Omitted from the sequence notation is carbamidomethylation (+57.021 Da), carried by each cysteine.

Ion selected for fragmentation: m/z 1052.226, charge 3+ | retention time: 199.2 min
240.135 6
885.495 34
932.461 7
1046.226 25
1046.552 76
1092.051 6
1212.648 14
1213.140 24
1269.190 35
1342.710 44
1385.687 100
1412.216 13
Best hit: EKNVFLQLNADKIAGKPENIVENMINGR
Estimated confidence: 60%
Assignments: [(932.461, "y8"), (1385.687, "y12"), (1092.051, "y20++"), (1212.648, "y22++"), (1269.190, "y23++"), (1342.710, "y24++"), (885.495, "b16++"), (240.135, "b2-H2O"), (1046.226, "parent-H2O+++"), (1046.552, "parent-NH3+++"), (1213.140, "y22++ iso1")]

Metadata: The biological source of the sample is Pseudomonas putida KT2440. The sample: strain: PaW85 (KT2440 isogenic); material: whole cells; genotype: rluA deletion; medium: M9 glucose + casamino acids; time: mid-log phase. Cleaved with trypsin. The data come from LTQ Orbitrap XL.